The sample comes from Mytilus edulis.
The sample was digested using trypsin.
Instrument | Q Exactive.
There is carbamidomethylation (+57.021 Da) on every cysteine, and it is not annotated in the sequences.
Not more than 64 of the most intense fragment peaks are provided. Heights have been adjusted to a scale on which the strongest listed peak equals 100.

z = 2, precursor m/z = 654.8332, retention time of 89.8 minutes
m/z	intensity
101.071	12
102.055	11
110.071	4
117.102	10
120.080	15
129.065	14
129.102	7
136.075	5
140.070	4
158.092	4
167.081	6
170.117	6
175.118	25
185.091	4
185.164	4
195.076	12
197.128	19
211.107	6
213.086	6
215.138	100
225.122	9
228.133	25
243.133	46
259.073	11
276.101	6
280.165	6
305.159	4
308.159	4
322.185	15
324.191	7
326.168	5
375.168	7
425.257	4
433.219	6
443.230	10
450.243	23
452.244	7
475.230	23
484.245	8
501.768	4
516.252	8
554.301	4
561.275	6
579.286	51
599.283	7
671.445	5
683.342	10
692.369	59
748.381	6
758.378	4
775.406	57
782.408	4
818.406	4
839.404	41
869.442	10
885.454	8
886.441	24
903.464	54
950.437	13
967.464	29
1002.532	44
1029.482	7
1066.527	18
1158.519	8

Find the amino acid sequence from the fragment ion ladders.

The precursor is at m/z 654.8332, its charge is 2+, and its neutral mass is 1307.652 Da.

With water plus a proton (19.018) as the starting point, the y ladder from the C-terminus reads:
y1 175.118: +156.100 = R
y2 322.185: +147.067 = F
y3 450.243: +128.058 = Q
y4 579.286: +129.043 = E
y5 692.369: +113.083 = L/I
y6 839.404: +147.035 = M(+15.99)
y7 967.464: +128.060 = Q
y8 1066.527: +99.063 = V
Beyond the last y ion, up to the whole peptide (MH+): 242.13 = perhaps E + L/I, or K + N (order unknown)

The steps fix <gap 242.13>VQM[Oxidation]LEQFR, where a mass stands for residues that they leave open. Any L could be I.

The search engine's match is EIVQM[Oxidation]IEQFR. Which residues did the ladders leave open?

The gap of 242.13 is EI, calculated 242.127.
The whole peptide comes to 1307.654 Da, against 1307.652 measured.

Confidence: 99%
Fragment ions: 101.071 -> Imm-Q, 102.055 -> a1, 120.080 -> Imm-F, 158.092 -> y1-NH3, 175.118 -> y1, 215.138 -> a2, 225.122 -> b2-H2O, 228.133 -> int. VQ, 243.133 -> b2, 276.101 -> int. QM[Oxidation], 305.159 -> y2-NH3, 322.185 -> y2, 324.191 -> b3-H2O, 375.168 -> int. VQM[Oxidation], 433.219 -> y3-NH3, 450.243 -> y3, 452.244 -> b4-H2O, 475.230 -> y7-H2O(2+), 561.275 -> y4-H2O, 579.286 -> y4, 599.283 -> b5-H2O, 692.369 -> y5, 775.406 -> y6-CH4SO, 839.404 -> y6, 903.464 -> y7-CH4SO, 950.437 -> y7-NH3, 967.464 -> y7, 1002.532 -> y8-CH4SO, 1066.527 -> y8